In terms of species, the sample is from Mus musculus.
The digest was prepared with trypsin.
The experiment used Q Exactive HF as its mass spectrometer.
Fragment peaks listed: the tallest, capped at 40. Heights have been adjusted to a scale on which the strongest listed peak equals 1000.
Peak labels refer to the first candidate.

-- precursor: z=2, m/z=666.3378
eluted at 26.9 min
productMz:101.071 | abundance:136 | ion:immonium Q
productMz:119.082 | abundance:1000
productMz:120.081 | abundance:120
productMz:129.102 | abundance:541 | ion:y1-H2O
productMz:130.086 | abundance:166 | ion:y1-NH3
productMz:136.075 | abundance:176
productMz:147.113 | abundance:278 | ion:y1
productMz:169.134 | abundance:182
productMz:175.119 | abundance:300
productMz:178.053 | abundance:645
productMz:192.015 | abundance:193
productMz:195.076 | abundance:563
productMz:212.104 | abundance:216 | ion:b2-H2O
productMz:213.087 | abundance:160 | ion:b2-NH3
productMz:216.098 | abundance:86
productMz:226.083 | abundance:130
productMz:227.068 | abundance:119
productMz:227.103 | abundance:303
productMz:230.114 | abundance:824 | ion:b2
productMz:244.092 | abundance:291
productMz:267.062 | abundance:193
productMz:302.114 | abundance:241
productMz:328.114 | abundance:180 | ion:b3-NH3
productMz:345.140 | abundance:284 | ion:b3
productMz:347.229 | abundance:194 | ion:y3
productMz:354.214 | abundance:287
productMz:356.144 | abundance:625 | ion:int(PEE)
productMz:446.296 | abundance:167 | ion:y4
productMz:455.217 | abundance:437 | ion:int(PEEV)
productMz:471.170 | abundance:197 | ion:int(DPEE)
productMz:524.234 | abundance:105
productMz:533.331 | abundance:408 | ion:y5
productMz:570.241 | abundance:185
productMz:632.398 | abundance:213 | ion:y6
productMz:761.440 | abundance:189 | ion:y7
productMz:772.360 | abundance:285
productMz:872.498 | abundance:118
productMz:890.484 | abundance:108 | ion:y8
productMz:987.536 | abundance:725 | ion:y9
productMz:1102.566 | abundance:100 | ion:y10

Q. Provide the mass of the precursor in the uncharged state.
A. Neutral mass = 2 × (m/z − 1.00728) = 1330.661 Da.

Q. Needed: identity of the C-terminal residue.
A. Lysine, symbol K.

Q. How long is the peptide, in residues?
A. 12 amino acid residues.

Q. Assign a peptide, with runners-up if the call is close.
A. TQDPEEVSVTVK, probability 99%

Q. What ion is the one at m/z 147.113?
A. The identity of the m/z 147.113 peak is y1: the last residue (K), charge 1+.

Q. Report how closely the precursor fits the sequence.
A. Compared with the calculated m/z (666.3381), the error amounts to -0.4 ppm.